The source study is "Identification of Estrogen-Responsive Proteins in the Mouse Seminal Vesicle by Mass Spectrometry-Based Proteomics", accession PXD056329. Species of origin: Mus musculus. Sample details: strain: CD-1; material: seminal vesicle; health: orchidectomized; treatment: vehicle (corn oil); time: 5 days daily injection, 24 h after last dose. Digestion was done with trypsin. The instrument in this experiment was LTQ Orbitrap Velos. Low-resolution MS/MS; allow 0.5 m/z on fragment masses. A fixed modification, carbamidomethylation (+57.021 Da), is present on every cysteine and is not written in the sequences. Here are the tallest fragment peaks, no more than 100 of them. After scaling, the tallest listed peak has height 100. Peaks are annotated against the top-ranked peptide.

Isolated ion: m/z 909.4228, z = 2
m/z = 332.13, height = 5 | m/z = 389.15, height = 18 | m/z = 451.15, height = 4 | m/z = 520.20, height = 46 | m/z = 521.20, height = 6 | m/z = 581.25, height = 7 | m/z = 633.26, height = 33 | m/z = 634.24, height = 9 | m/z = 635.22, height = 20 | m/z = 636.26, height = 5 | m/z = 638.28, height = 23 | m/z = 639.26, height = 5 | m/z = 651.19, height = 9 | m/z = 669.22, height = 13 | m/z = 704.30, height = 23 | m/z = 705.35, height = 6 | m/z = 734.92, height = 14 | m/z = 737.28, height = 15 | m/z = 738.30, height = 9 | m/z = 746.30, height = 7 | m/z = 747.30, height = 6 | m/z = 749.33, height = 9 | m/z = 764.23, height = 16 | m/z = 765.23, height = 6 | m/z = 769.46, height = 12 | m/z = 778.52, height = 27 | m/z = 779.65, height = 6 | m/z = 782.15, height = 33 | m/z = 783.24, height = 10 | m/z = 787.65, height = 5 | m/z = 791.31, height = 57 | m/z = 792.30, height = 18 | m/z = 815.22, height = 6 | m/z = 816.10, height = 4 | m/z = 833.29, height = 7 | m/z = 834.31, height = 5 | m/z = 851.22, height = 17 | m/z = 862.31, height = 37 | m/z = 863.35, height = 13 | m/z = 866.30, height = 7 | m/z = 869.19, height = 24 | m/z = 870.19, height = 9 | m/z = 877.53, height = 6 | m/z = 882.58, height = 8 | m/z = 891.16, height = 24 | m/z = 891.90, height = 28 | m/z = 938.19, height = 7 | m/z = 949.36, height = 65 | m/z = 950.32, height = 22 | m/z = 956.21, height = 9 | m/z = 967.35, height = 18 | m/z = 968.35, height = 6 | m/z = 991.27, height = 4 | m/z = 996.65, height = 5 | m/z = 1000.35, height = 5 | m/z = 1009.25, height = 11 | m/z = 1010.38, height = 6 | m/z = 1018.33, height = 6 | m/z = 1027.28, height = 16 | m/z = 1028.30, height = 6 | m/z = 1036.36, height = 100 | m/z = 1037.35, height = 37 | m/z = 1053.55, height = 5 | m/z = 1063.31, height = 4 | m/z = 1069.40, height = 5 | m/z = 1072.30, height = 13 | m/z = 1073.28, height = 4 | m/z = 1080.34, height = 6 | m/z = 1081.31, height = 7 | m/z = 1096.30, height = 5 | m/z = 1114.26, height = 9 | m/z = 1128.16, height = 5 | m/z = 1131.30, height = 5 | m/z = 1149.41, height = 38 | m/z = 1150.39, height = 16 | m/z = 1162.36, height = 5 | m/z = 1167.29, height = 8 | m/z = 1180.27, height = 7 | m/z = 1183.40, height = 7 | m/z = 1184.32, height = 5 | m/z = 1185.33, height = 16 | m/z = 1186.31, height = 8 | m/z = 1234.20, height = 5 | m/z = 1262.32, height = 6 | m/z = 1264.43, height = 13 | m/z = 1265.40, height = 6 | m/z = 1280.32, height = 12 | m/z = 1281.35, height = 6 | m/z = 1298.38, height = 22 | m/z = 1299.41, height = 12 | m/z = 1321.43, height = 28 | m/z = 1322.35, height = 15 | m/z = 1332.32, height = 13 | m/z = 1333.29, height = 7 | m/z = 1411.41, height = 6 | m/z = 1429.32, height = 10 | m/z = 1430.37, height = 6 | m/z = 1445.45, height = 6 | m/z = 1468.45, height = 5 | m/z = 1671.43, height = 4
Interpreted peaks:
669.22 y(5)
782.15 y(6) +L
869.19 y(7) +S
949.36 b(8)
1036.36 b(9) +S
1149.41 b(10) +L
1411.41 b(12) +M(ox)D
1671.43 b(14) +FI
389.15 y(3)-H2O
651.19 y(5)-H2O
764.23 y(6)-H2O
851.22 y(7)-H2O
1018.33 b(9)-H2O
1131.30 b(10)-H2O
783.24 y(6) isotope
870.19 y(7) isotope
950.32 b(8) isotope
1037.35 b(9) isotope
1150.39 b(10) isotope
Candidate: M(ox)EEDKSRGSLM(ox)DFIK
Assignment confidence: possible, 45%